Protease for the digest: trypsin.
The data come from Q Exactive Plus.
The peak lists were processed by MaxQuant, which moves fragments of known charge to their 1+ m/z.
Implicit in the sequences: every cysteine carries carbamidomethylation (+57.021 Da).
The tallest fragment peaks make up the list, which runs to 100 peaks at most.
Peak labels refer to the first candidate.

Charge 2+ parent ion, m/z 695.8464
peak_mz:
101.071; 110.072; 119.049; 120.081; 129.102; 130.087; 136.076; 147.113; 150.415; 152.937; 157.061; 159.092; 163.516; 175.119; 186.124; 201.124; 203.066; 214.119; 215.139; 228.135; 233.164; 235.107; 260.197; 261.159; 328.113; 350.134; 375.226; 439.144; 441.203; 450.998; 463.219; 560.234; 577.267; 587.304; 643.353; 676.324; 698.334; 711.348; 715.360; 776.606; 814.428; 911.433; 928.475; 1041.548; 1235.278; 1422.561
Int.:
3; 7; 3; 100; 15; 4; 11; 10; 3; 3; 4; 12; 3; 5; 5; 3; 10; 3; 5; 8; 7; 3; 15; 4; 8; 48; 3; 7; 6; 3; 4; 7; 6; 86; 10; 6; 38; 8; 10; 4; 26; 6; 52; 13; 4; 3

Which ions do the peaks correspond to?
120.081: F immonium; 587.304: y5; 928.475: y8; 350.134: b3; 698.334: y6-NH3; 814.428: y7; 260.197: y2; 129.102: y1-H2O; 1041.548: y9; 147.113: y1; 715.360: y6; 203.066: b2; 228.135: int LN; 328.113: int PDD; 233.164: int FL-CO; 560.234: b5-NH3; 911.433: y8-NH3; 676.324: b6; 577.267: b5; 186.124: int NV-CO; 261.159: int FL; 463.219: b4; 130.087: y1-NH3; 101.071: Q immonium; 214.119: int NV; 375.226: y3

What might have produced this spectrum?
SDFLNVQPDDLK, probability 99%

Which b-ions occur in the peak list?
b2, b3, b4, b5 and b6.

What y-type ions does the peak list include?
y1, y2, y3, y5, y6, y7, y8 and y9.

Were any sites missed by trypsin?
No missed cleavages.

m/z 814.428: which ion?
The peak at m/z 814.428 is y7: the last 7 residues (VQPDDLK), charge 1+.